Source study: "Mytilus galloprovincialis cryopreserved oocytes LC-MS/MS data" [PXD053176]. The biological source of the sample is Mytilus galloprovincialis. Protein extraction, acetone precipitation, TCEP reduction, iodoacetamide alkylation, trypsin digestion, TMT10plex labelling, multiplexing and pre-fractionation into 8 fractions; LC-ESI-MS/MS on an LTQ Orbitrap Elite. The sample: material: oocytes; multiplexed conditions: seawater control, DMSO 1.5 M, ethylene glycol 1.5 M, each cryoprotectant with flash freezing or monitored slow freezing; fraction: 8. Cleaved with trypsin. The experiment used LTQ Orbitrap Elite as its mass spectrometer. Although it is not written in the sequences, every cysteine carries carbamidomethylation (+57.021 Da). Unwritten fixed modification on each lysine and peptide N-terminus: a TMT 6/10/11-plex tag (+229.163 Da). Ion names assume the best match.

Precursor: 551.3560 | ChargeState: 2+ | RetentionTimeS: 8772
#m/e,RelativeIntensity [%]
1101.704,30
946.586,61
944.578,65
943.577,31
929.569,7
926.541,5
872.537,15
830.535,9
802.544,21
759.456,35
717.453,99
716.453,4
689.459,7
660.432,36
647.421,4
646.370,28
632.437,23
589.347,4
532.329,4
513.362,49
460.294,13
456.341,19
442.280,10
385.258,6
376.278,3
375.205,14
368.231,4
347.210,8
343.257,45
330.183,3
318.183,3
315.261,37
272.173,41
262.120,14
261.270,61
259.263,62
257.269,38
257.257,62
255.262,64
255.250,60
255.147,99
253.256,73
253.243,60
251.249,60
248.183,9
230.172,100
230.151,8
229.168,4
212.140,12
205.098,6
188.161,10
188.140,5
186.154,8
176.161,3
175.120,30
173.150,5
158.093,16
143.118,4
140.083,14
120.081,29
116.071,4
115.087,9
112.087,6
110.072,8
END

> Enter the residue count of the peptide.
8 amino acid residues.

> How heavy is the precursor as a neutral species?
It is 1100.697 Da, since (m/z − 1.00728) × 2 gives that value.

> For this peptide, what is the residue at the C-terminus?
The residue is arginine (R).

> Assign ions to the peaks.
175.120 y1, 272.173 y2, 385.258 y3, 442.280 y4, 589.347 y5, 646.370 y6, 759.456 y7, 343.257 b1, 456.341 b2, 513.362 b3, 660.432 b4, 717.453 b5, 830.535 b6, 158.093 y1-NH3, 255.147 y2-NH3, 368.231 y3-NH3, 315.261 a1, 632.437 a4, 689.459 a5, 802.544 a6, 1101.704 p, 262.120 internal-GFG, 318.183 internal-LGF, 375.205 internal-LGFG, 112.087 immonium R-NH3, 120.081 immonium F, 230.172 whole tag

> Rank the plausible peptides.
LLGFGLPR
Conf.: high, 99%

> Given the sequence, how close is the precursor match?
Theoretical m/z = 551.3527, thus error = +5.9 ppm.

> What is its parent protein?
DUF4605 domain-containing protein (MGAL_10B047480, A0A8B6HM00), residues 65 to 72.

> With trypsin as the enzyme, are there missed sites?
Zero.